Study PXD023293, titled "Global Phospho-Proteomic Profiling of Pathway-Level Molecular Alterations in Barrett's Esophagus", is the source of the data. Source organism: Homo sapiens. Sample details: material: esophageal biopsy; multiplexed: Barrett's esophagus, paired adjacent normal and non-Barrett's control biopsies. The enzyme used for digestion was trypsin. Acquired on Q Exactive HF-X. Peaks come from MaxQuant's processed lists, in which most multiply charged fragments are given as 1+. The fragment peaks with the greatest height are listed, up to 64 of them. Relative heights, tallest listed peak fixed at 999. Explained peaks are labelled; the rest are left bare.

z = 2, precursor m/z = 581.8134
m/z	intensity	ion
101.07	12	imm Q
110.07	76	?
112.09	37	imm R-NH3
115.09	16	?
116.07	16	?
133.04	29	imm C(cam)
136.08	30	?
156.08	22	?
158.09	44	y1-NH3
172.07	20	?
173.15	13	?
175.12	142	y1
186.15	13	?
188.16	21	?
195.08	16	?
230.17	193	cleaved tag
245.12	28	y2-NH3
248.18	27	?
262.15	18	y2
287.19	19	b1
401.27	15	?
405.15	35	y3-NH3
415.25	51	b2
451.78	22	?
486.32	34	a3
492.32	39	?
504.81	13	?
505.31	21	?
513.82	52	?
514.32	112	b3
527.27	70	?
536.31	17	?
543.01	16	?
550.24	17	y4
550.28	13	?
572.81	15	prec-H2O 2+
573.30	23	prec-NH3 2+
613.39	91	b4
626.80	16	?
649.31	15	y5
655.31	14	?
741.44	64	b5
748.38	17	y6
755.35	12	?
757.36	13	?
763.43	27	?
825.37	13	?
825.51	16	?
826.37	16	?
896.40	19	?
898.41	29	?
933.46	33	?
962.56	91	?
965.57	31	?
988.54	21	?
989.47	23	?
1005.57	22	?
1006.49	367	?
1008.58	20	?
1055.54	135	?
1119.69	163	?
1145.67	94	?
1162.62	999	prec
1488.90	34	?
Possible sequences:
1) (tmt)-GQVVQC(cam)SR [0.99]
Mods: a TMT 6/10/11-plex tag on the N-terminus and carbamidomethylation on C6; Molecular formula: C44[13C]4H84N15[15N]O15S; Theoretical neutral mass: 1161.6127 Da; Precursor mass error: -0.4 ppm; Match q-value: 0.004; From protein: Mucin-5AC (MUC5AC, P98088); Taxon: Homo sapiens